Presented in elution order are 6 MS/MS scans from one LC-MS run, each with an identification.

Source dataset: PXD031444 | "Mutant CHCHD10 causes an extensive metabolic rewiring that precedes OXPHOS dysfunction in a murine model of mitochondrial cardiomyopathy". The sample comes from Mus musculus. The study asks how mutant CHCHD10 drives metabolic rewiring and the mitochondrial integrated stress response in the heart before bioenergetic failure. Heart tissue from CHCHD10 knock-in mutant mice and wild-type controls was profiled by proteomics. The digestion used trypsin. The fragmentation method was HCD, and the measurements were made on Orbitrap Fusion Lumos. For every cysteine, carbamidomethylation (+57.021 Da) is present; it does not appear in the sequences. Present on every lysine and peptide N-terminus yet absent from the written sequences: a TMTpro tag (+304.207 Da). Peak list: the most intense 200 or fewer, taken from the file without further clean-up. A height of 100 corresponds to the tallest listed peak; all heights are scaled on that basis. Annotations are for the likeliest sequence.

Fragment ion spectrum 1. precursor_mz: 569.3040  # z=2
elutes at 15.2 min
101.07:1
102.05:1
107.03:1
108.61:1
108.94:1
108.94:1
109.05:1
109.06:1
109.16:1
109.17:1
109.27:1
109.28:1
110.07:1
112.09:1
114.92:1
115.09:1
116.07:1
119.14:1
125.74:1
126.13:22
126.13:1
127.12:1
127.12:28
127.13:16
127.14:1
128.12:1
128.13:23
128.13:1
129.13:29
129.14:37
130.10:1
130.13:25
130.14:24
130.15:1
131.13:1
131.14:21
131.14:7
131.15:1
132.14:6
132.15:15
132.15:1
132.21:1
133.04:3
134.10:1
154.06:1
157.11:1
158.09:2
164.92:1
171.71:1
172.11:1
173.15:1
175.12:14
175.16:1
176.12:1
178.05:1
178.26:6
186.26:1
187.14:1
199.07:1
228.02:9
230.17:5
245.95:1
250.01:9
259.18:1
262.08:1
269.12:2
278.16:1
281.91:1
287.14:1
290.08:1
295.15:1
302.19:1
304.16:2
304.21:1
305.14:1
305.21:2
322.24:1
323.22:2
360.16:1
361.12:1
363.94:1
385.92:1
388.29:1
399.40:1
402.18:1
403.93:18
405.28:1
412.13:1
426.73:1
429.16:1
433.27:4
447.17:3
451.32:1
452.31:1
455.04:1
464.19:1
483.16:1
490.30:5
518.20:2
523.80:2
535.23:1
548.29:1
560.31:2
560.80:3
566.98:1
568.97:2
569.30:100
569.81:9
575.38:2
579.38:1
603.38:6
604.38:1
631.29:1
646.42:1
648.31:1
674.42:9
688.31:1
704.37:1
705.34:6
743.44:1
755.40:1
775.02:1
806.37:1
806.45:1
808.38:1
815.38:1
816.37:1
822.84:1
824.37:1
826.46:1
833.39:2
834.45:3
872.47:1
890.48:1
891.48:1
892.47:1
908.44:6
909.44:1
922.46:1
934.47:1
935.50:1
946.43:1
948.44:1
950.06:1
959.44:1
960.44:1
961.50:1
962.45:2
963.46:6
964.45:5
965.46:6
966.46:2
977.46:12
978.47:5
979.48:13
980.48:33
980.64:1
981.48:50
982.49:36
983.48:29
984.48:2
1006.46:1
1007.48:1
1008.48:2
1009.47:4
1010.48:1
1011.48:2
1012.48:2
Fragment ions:
569.30: parent^2+
129.14: reporter
129.13: reporter
127.12: reporter
130.13: reporter
130.14: reporter
128.13: reporter
126.13: reporter
131.14: reporter
127.13: reporter
132.15: reporter
175.12: y1
674.42: b4
569.81: parent^2+ iso1
131.14: reporter
132.14: reporter
705.34: y6
603.38: b3
490.30: b2
433.27: b1
447.17: y3-NH3
133.04: immonium C(cam)
834.45: b5
305.21: cleaved tag
575.38: a3
158.09: y1-NH3
304.16: y2
518.20: y4-NH3
112.09: immonium R-NH3
535.23: y4
688.31: y6-NH3
287.14: y2-NH3
128.13: reporter
405.28: a1
648.31: y5
806.45: a5
464.19: y3
361.12: int. ACE
132.15: reporter
102.05: immonium E
128.12: reporter
402.18: int. GLAC
131.15: reporter
631.29: y5-NH3
157.11: y1-H2O
176.12: y1 iso1
646.42: a4
604.38: b3 iso1
130.15: reporter
127.14: reporter
126.13: reporter
101.07: immonium Q
131.13: reporter
Top hit: QGLACER [near certain]
Mods: only the fixed ones
Precursor mass error: +0.1 ppm
Bonds covered: 6 of 6
Source protein: Complement component C8 alpha chain (C8a, Q8K182)
Position in protein: 524-530
Organism: Mus musculus
Measured neutral mass: 1136.593 Da
Order not fixed by the main ion series: none

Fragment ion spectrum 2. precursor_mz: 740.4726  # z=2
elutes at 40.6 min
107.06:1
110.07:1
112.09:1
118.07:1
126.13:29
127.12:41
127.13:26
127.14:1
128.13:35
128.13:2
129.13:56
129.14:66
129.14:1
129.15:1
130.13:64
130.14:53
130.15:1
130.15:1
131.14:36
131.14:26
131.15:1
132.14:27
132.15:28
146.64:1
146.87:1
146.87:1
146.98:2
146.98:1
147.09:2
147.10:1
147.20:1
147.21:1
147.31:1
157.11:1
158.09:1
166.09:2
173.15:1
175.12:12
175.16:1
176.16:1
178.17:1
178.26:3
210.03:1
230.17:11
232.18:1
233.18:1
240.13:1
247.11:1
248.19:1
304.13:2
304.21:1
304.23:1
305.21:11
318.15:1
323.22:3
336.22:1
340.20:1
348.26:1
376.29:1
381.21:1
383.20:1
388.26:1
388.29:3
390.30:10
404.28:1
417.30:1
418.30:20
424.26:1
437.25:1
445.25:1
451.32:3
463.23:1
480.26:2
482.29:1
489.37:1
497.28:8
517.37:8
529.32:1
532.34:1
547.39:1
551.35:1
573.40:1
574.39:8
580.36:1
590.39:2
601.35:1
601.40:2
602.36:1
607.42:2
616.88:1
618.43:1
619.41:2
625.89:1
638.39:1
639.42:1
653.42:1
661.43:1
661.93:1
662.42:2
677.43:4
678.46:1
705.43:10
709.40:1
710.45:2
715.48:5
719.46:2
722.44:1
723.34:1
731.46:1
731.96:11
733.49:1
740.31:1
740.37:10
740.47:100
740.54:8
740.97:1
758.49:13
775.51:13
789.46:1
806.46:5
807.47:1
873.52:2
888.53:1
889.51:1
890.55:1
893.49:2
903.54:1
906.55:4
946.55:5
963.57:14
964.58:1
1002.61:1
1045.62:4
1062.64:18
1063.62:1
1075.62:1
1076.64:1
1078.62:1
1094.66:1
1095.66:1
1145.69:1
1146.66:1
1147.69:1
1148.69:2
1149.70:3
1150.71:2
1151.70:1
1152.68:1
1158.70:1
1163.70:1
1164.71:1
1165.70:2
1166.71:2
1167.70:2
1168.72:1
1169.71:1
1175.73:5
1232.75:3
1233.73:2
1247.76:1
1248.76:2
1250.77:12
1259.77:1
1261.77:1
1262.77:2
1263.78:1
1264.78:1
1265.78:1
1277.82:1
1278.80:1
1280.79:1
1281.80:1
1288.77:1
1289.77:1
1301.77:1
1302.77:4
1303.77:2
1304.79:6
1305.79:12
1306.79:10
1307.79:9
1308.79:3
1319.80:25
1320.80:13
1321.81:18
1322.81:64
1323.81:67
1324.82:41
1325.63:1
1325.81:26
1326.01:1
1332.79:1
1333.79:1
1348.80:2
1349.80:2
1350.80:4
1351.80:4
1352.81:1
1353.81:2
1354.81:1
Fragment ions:
740.47: parent^2+
129.14: reporter
130.13: reporter
129.13: reporter
130.14: reporter
127.12: reporter
131.14: reporter
128.13: reporter
126.13: reporter
132.15: reporter
132.14: reporter
131.14: reporter
127.13: reporter
418.30: b1
1062.64: y7
963.57: y6
758.49: y4-NH3
775.51: y4
175.12: y1
731.96: parent-NH3^2+
305.21: cleaved tag
390.30: a1
705.43: b4
517.37: b2
574.39: b3
946.55: y6-NH3
1045.62: y7-NH3
677.43: a4
906.55: y5
128.13: reporter
601.40: int. PAK
607.42: y2
590.39: y2-NH3
873.52: b6
489.37: a2
653.42: b7^2+
740.97: parent^2+ iso1
129.14: reporter
130.15: reporter
158.09: y1-NH3
112.09: immonium R-NH3
388.26: y4^2+
731.46: parent-H2O^2+
964.58: y6 iso1
678.46: y3
482.29: y6^2+
131.15: reporter
157.11: y1-H2O
127.14: reporter
661.43: y3-NH3
Top hit: LVGMPAKR [near certain]
Mods: only the fixed ones
Precursor mass error: +3.7 ppm
Bonds covered: 7 of 7
Source protein: Stress-70 protein, mitochondrial (Hspa9, P38647)
Position in protein: 100-107
Organism: Mus musculus
Measured neutral mass: 1478.931 Da
Order not fixed by the main ion series: none

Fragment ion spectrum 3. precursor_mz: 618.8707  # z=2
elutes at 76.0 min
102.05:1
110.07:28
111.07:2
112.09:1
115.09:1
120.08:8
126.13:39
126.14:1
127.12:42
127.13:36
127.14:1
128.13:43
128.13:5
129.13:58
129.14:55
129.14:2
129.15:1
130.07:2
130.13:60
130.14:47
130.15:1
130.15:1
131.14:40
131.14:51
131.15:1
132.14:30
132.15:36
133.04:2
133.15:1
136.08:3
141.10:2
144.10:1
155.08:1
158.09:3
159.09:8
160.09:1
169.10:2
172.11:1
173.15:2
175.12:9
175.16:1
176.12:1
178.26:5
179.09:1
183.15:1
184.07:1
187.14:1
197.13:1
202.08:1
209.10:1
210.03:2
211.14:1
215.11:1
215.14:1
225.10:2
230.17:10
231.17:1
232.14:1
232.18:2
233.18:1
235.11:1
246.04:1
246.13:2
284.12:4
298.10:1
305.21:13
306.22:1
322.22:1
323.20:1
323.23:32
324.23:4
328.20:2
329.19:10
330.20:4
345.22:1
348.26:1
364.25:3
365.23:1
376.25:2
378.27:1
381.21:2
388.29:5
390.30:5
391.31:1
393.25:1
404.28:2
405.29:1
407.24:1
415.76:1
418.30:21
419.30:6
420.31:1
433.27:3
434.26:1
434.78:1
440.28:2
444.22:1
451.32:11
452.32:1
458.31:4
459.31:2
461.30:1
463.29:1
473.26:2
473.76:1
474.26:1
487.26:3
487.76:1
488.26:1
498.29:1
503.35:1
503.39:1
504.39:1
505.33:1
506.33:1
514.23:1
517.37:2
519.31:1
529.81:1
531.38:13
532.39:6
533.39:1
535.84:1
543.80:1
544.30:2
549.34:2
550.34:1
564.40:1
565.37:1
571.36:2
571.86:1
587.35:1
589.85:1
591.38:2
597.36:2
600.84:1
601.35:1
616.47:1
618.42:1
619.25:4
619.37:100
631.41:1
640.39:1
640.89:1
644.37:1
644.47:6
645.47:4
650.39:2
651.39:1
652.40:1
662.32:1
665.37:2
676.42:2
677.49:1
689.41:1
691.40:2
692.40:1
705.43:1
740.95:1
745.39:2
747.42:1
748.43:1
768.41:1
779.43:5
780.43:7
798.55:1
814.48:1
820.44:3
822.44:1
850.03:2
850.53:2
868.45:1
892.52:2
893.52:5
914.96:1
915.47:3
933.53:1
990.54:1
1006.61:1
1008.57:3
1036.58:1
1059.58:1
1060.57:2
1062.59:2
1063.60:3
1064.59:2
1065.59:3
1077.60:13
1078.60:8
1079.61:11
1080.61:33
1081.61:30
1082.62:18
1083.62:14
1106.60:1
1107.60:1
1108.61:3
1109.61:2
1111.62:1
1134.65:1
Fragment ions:
130.13: reporter
129.13: reporter
129.14: reporter
131.14: reporter
130.14: reporter
128.13: reporter
127.12: reporter
131.14: reporter
126.13: reporter
127.13: reporter
132.15: reporter
132.14: reporter
418.30: b1
305.21: cleaved tag
175.12: y1
419.30: b1 iso1
390.30: a1
128.13: reporter
779.43: b4
458.31: y4
158.09: y1-NH3
459.31: y4 iso1
892.52: b5
549.34: b2
328.20: y3-NH3
650.39: b3
129.14: reporter
215.11: y2-NH3
550.34: b2 iso1
130.15: reporter
306.22: cleaved tag iso1
176.12: y1 iso1
133.15: reporter
651.39: b3 iso1
112.09: immonium R-NH3
345.22: y3
587.35: y5
420.31: b1 iso2
129.15: reporter
131.15: reporter
127.14: reporter
391.31: a1 iso1
232.14: y2
126.14: reporter
102.05: immonium E
652.40: b3 iso2
Top hit: LMTEILGR [very likely]
Mods: only the fixed ones
Precursor mass error: +2.9 ppm
Bonds covered: 7 of 7
Source protein: Cleavage and polyadenylation specificity factor subunit 5 (Nudt21, Q9CQF3)
Position in protein: 124-131
Organism: Mus musculus
Measured neutral mass: 1235.727 Da
Order not fixed by the main ion series: none

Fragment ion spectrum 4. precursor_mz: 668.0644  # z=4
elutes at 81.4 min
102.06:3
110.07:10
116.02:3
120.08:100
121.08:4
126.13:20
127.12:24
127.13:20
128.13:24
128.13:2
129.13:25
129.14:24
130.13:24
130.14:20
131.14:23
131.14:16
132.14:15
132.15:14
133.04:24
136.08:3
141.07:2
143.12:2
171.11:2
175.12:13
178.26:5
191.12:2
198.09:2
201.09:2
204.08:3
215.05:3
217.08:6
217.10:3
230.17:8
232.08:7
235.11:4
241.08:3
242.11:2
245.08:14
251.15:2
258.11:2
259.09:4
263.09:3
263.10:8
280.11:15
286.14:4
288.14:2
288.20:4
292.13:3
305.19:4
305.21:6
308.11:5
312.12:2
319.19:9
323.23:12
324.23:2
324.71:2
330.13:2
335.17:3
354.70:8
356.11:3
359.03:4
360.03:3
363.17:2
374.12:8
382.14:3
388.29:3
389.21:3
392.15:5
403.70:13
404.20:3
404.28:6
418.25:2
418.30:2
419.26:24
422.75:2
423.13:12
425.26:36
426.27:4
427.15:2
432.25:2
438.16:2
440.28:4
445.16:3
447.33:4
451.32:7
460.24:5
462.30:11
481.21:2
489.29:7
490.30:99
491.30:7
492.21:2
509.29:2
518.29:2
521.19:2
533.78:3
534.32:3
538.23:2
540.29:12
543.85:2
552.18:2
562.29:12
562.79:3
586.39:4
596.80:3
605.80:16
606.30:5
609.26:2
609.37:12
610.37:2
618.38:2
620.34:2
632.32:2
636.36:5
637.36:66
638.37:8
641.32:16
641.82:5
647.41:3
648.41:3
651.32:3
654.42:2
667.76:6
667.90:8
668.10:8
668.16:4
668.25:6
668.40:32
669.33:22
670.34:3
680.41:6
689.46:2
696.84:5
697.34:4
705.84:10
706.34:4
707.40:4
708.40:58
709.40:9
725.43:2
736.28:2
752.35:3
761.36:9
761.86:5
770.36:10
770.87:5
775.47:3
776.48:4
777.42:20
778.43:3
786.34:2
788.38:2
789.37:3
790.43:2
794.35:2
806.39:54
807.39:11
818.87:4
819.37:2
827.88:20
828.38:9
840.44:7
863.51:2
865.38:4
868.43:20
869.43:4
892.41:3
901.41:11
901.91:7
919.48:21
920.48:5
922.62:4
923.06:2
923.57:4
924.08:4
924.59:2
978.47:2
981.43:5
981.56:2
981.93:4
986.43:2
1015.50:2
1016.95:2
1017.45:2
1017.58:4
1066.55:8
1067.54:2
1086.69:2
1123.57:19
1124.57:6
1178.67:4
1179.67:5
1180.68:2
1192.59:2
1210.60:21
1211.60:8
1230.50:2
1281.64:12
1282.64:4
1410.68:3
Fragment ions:
120.08: immonium F
490.30: b2
637.36: b3
708.40: b4
806.39: y6
425.26: y3
129.13: reporter
130.13: reporter
133.04: immonium C(cam)
419.26: b1
127.12: reporter
129.14: reporter
128.13: reporter
131.14: reporter
1210.60: y10
919.48: y7
127.13: reporter
130.14: reporter
827.88: y14^2+
868.43: b5
126.13: reporter
1123.57: y9
131.14: reporter
605.80: y10^2+
641.32: y11^2+
280.11: int. CF-CO
132.14: reporter
245.08: int. DE
132.15: reporter
403.70: y6^2+
175.12: y1
609.37: a3
540.29: y4
1281.64: y11
562.29: y9^2+
423.13: int. CFD
901.41: y15^2+
462.30: a2
807.39: y6 iso1
110.07: immonium H
770.36: y13^2+
705.84: y12^2+
761.36: y13-H2O^2+
828.38: y14^2+ iso1
709.40: b4 iso1
1066.55: y8
263.10: int. FD
374.12: int. DEE
638.37: b3 iso1
1211.60: y10 iso1
491.30: b2 iso1
840.44: a5
232.08: int. AC
901.91: y15^2+ iso1
217.08: int. DE-CO
305.21: cleaved tag
1124.57: y9 iso1
680.41: a4
696.84: y12-H2O^2+
460.24: y7^2+
606.30: y10^2+ iso1
920.48: y7 iso1
392.15: int. FDE
641.82: y11^2+ iso1
761.86: y13-H2O^2+ iso1
770.87: y13^2+ iso1
981.43: y16^2+
308.11: int. CF
235.11: int. FD-CO
706.34: y12^2+ iso1
288.20: y2
259.09: int. EE
426.27: y3 iso1
818.87: y14-H2O^2+
697.34: y12-H2O^2+ iso1
1282.64: y11 iso1
869.43: b5 iso1
981.93: y16^2+ iso1
121.08: immonium F iso1
292.13: int. SGF
1410.68: y12
445.16: int. DEEA
533.78: y8^2+
892.41: y15-H2O^2+
404.20: y6^2+ iso1
356.11: int. DEE-H2O
335.17: y5^2+
562.79: y9^2+ iso1
596.80: y10-H2O^2+
789.37: y6-NH3
204.08: int. AC-CO
382.14: int. HED
102.06: immonium E
241.08: int. EE-H2O
651.32: y5-H2O
363.17: int. ASGF
788.38: y6-H2O
251.15: int. IH
330.13: int. EEA
1067.54: y8 iso1
552.18: int. CFDE
128.13: reporter
312.12: int. EEA-H2O
1017.45: y17^2+ iso1
1016.95: y17^2+
610.37: a3 iso1
1192.59: y10-H2O
521.19: int. FDEE
1015.50: b6
201.09: int. EA
819.37: y14-H2O^2+ iso1
620.34: b3-NH3
Top hit: NAFACFDEEASGFIHEDHLR [near certain]
Mods: only the fixed ones
Precursor mass error: -0.6 ppm
Bonds covered: 19 of 19
Source protein: Myosin regulatory light polypeptide 9 (Myl9, Q9CQ19)
Position in protein: 105-124
Organism: Mus musculus
Measured neutral mass: 2668.228 Da
Order not fixed by the main ion series: none

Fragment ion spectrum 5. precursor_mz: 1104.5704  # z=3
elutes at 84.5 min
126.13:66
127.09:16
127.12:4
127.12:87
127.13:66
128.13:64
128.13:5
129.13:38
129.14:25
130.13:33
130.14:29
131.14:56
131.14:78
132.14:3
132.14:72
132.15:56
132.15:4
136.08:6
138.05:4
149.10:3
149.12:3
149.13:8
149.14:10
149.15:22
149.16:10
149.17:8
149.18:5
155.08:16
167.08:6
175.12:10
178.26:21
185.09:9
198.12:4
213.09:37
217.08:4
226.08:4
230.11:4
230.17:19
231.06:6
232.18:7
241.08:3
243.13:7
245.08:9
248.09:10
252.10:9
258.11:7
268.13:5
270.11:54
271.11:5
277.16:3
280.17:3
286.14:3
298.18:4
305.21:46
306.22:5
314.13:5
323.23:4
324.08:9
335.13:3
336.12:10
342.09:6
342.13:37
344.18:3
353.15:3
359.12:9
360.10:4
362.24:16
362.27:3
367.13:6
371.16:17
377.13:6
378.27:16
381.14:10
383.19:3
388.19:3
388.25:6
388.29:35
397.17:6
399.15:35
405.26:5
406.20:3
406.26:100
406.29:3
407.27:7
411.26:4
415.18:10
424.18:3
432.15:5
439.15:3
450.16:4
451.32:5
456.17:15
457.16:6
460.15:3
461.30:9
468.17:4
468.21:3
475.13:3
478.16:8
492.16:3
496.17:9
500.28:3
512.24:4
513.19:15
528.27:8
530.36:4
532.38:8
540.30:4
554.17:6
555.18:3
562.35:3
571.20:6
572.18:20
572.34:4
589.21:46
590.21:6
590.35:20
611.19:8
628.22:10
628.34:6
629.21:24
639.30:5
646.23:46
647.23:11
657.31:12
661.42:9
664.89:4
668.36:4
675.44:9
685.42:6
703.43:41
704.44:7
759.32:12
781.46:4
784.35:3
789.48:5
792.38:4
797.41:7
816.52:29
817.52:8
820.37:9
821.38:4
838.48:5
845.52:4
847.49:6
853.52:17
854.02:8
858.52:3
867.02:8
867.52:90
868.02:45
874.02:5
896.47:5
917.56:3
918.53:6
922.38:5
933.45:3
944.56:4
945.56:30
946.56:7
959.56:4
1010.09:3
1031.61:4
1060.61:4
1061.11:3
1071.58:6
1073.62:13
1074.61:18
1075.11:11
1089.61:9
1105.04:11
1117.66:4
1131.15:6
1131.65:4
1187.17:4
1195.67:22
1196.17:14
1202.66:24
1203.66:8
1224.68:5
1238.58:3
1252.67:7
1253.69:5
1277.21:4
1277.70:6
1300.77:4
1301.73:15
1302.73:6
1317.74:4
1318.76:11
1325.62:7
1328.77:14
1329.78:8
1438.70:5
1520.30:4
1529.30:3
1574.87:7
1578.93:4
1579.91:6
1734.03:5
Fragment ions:
406.26: b1
867.52: b10^2+
127.12: reporter
131.14: reporter
132.14: reporter
127.13: reporter
126.13: reporter
128.13: reporter
131.14: reporter
132.15: reporter
270.11: int. GPD
646.23: y6
589.21: y5
305.21: cleaved tag
868.02: b10^2+ iso1
703.43: b4
129.13: reporter
342.13: int. PDE
213.09: int. PD
399.15: int. GPDE
130.13: reporter
945.56: b6
130.14: reporter
816.52: b5
129.14: reporter
629.21: y6-NH3
1202.66: b8
1195.67: b16^2+
590.35: b3
572.18: y5-NH3
1074.61: b14^2+
378.27: a1
127.09: int. GP-CO
155.08: int. GP
456.17: int. PDEN
1301.73: b9
1196.17: b16^2+ iso1
1073.62: b7
657.31: int. PSTELE
759.32: y7
647.23: y6 iso1
1075.11: b14^2+ iso1
248.09: y2
628.22: y6-H2O
415.18: int. PSTE
675.44: a4
245.08: int. DE
185.09: int. PS
359.12: y3-H2O
661.42: int. EVK
817.52: b5 iso1
528.27: int. PSTEL
1203.66: b8 iso1
532.38: int. VK
407.27: b1 iso1
946.56: b6 iso1
704.44: b4 iso1
243.13: int. LE
258.11: int. EQ
685.42: b4-H2O
1302.73: b9 iso1
1131.15: b15^2+
571.20: y5-H2O
167.08: int. PS-H2O
590.21: y5 iso1
1277.70: b17^2+ iso1
136.08: immonium Y
231.06: y2-NH3
377.13: y3
1734.03: b10
271.11: int. GPD iso1
128.13: reporter
922.38: y8
789.48: int. QEVK
306.22: cleaved tag iso1
268.13: int. PST-H2O
217.08: int. DE-CO
127.12: reporter
411.26: int. PSLL
530.36: int. KP
959.56: b12^2+
360.10: y3-NH3
668.36: int. PSLLEQ
298.18: int. PSL
230.11: int. EQ-CO
572.34: b3-H2O
132.15: reporter
540.30: int. PSLLE
1131.65: b15^2+ iso1
1277.21: b17^2+
286.14: int. PST
1010.09: b13^2+
858.52: b10-H2O^2+
132.14: reporter
406.20: int. LEY
280.17: int. PSL-H2O
383.19: int. LGPD
388.19: int. LEY-H2O
562.35: a3
917.56: a6
344.18: int. TEL
277.16: int. YL
475.13: y4-NH3
492.16: y4
Top hit: TPSLLEQEVKPSTELEYLGPDEND [near certain]
Mods: only the fixed ones
Precursor mass error: -1.8 ppm
Bonds covered: 20 of 23
Source protein: Solute carrier family 2, facilitated glucose transporter member 4 (Slc2a4, P14142)
Position in protein: 486-509
Organism: Mus musculus
Measured neutral mass: 3310.689 Da
Order not fixed by the main ion series: P2-S3, P11-S12, N23-D24

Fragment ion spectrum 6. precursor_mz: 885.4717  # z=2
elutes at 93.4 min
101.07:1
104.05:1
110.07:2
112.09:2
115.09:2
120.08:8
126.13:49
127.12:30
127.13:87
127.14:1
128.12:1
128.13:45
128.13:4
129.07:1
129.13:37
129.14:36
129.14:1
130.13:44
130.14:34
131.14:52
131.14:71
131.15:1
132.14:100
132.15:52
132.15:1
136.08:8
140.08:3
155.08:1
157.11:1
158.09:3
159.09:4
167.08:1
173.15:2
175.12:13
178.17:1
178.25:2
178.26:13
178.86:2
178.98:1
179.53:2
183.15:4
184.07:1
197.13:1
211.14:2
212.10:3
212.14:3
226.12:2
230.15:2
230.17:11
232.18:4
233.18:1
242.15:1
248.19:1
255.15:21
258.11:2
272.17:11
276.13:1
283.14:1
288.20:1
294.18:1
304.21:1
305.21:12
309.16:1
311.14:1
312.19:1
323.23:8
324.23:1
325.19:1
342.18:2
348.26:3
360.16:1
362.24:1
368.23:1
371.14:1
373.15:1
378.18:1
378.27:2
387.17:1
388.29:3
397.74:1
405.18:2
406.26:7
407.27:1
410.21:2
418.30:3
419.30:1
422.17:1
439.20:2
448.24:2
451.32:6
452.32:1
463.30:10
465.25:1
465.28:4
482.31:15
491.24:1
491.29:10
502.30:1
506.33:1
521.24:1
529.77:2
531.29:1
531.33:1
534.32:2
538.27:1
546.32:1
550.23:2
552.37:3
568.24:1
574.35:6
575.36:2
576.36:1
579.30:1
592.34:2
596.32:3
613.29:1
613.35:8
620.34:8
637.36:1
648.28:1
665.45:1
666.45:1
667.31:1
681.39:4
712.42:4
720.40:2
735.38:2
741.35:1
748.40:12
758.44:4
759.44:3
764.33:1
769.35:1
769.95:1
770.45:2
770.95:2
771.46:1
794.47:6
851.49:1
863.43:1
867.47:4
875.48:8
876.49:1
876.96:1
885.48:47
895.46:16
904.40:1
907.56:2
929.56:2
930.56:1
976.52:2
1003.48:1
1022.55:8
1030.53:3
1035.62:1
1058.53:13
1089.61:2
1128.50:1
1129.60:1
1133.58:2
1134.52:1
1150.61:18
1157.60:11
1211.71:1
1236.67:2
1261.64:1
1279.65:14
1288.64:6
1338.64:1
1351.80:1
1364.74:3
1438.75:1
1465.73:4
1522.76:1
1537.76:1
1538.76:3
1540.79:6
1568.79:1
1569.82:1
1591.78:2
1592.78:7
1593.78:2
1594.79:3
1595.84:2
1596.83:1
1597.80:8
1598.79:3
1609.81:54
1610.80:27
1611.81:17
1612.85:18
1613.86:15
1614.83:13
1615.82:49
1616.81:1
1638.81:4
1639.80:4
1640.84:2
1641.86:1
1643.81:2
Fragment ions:
132.14: reporter
127.13: reporter
131.14: reporter
132.15: reporter
131.14: reporter
126.13: reporter
885.48: parent^2+
128.13: reporter
130.13: reporter
129.13: reporter
129.14: reporter
130.14: reporter
127.12: reporter
255.15: y2-NH3
1150.61: y9
895.46: b4
482.31: y4
1279.65: y10
1058.53: b5
175.12: y1
748.40: b3
305.21: cleaved tag
1157.60: b6
272.17: y2
491.29: b1
463.30: a1
120.08: immonium F
1022.55: y8
136.08: immonium Y
875.48: y7
620.34: b2
613.35: y5
1288.64: b7
159.09: immonium W
183.15: int. PL-CO
128.13: reporter
712.42: y6
465.28: y4-NH3
867.47: a4
158.09: y1-NH3
1030.53: a5
596.32: y5-NH3
1133.58: y9-NH3
1595.84: b10
405.18: int. EQF
112.09: immonium R-NH3
211.14: int. PL
439.20: int. QFY
342.18: int. MPL
720.40: a3
258.11: int. EQ
410.21: int. FYV
592.34: a2
387.17: int. EQF-H2O
132.15: reporter
538.27: int. QFYV
311.14: int. FY
131.15: reporter
104.05: immonium M
1261.64: y10-H2O
368.23: y3-NH3
128.12: reporter
876.96: parent-NH3^2+
1129.60: a6
276.13: int. QF
876.49: y7 iso1
157.11: y1-H2O
127.14: reporter
1596.83: b10 iso1
101.07: immonium Q
568.24: int. EQFY
283.14: int. FY-CO
491.24: int. YVMP
129.14: reporter
Top hit: WEQFYVMPLPR [near certain]
Mods: only the fixed ones
Precursor mass error: -0.4 ppm
Bonds covered: 9 of 10
Source protein: Titin (Ttn, A2ASS6)
Position in protein: 33820-33830
Organism: Mus musculus
Measured neutral mass: 1768.929 Da
Order not fixed by the main ion series: P8-L9